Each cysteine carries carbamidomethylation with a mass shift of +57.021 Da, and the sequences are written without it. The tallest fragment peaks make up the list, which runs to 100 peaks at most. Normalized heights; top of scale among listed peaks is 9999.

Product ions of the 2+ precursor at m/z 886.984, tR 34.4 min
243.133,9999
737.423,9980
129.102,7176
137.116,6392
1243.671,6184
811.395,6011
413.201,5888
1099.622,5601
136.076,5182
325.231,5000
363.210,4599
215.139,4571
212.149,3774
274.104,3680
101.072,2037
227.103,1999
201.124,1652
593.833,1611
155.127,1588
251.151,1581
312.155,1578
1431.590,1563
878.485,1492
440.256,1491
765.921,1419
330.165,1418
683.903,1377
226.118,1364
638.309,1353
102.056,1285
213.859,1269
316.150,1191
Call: LESTVGSPEK[Label:13C(6)15N(2)]PLSDLGK[Label:13C(6)15N(2)]
Conf.: high, 99%
PTMs: a heavy SILAC label on K10 and a heavy SILAC label on K17
Formula: C64[13C]12H129N15[15N]4O28
Share of listed intensity explained: 69%
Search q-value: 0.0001
Species: Homo sapiens
Observed mass: 1771.953 Da
Ions assigned: 155.127: y1, 212.149: y2, 325.231: y3, 440.256: y4, 737.423: y7, 1099.622: y10, 593.833: y11^2, 1243.671: y12, 765.921: y15^2, 243.133: b2, 330.165: b3, 137.116: y1-H2O, 312.155: b3-H2O, 413.201: b4-H2O, 215.139: a2, 201.124: int(TV), 227.103: int(PE), 316.150: int(LSD), 363.210: int(PEK[Label:13C(6)15N(2)]), 102.056: imm. E

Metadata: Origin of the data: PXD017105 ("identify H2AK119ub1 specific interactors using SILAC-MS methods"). The sample originates from Homo sapiens. The sample: strain: HEK293T; material: nuclear extract pull-down; extract: mononucleosome pull-down, in-gel digest; bait: H2AK119ub1 mononucleosome and unmodified H2A mononucleosome mixed. Cleavage enzyme: trypsin. Instrument = Q Exactive; fragmentation = HCD.